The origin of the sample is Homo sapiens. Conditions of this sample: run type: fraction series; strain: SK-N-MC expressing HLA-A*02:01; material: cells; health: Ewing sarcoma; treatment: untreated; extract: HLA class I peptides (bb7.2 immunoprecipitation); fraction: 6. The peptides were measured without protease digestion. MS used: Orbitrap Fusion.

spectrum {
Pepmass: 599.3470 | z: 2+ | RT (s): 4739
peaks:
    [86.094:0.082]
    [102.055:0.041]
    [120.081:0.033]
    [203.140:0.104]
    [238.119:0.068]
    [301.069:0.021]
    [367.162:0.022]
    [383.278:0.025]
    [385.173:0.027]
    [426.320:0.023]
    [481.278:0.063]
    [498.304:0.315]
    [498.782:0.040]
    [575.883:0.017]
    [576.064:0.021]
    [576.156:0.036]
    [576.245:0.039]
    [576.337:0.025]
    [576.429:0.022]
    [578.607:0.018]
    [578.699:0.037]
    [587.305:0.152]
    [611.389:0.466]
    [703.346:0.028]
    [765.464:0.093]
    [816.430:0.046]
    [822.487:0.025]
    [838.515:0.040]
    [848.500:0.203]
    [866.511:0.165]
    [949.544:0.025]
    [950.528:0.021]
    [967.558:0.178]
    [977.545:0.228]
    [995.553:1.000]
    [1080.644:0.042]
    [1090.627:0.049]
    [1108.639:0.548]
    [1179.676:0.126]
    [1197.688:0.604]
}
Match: RLIDLPGTELA (confidence 99%)
Mods: none
Calculated mass: 1196.6765 Da
Precursor mass error: +2.5 ppm
Intensity explained: 85%
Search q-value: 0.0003
Taxon: Homo sapiens
Assigned peaks: 995.553 [b9], 1197.688 [prec], 1108.639 [b10], 611.389 [b5], 498.304 [b4], 977.545 [b9-H2O], 848.500 [b8-H2O], 967.558 [a9], 866.511 [b8], 587.305 [y6], 203.140 [y2], 765.464 [b7], 481.278 [b4-NH3], 1090.627 [b10-H2O], 1080.644 [a10], 102.055 [imm E], 838.515 [a8], 385.173 [int PGTE], 383.278 [b3]